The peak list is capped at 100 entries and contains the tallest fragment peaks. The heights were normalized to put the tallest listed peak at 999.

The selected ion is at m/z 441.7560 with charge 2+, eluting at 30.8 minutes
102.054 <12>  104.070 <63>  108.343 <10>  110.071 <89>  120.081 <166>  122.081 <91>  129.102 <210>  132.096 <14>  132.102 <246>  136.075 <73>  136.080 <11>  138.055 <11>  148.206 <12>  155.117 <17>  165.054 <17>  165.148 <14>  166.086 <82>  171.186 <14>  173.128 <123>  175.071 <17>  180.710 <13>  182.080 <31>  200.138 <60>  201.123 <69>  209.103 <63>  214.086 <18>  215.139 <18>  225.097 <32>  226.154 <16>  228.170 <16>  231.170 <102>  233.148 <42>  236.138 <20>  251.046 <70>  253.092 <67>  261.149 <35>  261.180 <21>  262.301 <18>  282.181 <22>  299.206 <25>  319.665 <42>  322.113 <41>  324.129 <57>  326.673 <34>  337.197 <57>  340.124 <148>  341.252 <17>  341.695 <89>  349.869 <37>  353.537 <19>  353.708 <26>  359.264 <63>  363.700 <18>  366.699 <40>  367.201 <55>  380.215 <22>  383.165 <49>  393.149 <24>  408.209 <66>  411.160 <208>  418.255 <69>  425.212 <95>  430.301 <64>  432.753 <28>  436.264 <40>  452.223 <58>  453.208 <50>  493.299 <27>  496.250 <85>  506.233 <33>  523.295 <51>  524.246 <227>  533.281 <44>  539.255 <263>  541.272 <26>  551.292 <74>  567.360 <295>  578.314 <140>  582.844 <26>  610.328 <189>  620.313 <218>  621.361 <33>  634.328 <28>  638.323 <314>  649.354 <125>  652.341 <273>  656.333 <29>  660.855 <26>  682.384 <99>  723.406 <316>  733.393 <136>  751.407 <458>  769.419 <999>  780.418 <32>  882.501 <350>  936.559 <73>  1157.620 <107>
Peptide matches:
* ISDHAKVL 0.99
Molecular formula: C39H67N11O12
Mass error: +0.4 ppm
Intensity explained: 57%
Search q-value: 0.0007
Observed mass: 881.497 Da
Stretches of unproven order: none
Peaks accounted for: imm H = 110.071, y_1 = 132.102, a_2 = 173.128, int(AK) = 200.138, b_2 = 201.123, int(HA) = 209.103, int(DH-CO) = 225.097, int(KV) = 228.170, y_2 = 231.170, int(DH) = 253.092, int(AKV) = 299.206, int(SDH-H2O) = 322.113, int(DHA) = 324.129, b_6^2 = 326.673, int(HAK) = 337.197, int(SDH) = 340.124, y_3-H2O = 341.252, y_6^2 = 341.695, y_3 = 359.264, b_7-H2O^2 = 367.201, int(SDHA) = 411.160, a_4 = 425.212, y_4 = 430.301, precursor-H2O^2 = 432.753, int(HAKV) = 436.264, int(DHAK) = 452.223, b_4 = 453.208, a_5 = 496.250, b_5-H2O = 506.233, b_5 = 524.246, y_5 = 567.360, b_6-H2O = 634.328, b_6 = 652.341, y_6 = 682.384, b_7-H2O = 733.393, b_7 = 751.407, y_7 = 769.419, precursor = 882.501

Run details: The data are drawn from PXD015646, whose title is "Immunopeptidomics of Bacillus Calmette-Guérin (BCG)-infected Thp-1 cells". The peptides were not produced by a protease digestion step. Mass spectrometer used: Orbitrap Fusion Lumos.